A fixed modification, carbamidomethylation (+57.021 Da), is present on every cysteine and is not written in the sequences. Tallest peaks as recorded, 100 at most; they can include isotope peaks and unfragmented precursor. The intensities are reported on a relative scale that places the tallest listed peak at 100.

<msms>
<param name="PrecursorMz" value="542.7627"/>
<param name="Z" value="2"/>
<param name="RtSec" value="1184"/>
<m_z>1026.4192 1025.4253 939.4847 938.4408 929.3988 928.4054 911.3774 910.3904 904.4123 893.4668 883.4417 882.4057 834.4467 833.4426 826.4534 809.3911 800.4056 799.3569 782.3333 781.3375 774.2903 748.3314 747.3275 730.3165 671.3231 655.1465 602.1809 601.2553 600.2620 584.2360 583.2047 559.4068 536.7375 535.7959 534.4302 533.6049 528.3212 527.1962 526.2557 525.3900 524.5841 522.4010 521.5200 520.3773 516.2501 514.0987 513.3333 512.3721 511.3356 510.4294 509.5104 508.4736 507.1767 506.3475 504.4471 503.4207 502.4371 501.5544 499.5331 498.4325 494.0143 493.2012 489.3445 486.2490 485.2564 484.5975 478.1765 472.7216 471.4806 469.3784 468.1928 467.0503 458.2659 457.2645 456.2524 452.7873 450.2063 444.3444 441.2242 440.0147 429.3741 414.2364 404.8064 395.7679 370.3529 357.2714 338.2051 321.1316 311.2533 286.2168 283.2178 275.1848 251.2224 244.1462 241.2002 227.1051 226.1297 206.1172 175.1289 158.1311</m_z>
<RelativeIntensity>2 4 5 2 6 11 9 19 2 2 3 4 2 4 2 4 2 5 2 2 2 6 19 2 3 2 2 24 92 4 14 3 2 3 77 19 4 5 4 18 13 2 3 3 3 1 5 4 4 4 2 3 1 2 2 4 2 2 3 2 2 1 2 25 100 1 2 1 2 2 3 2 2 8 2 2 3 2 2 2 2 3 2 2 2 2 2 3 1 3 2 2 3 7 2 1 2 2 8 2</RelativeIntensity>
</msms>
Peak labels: 485.26 = y3 | 671.32 = y5 | 799.36 = y6 | 928.41 = y7 | 600.26 = b5 | 747.33 = b6 | 910.39 = b7 | 781.34 = y6-H2O | 782.33 = y6-NH3 | 911.38 = y7-NH3 | 730.32 = b6-NH3 | 748.33 = b6 M+1
Top candidate: REQADFYR - 65%
Neutral mass: 1083.511 Da

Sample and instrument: The sample: run type: standard; material: synthetic tryptic peptide pool. Instrument used: Orbitrap Fusion ETD. Fragmentation used: CID. The peptides are synthetic standards.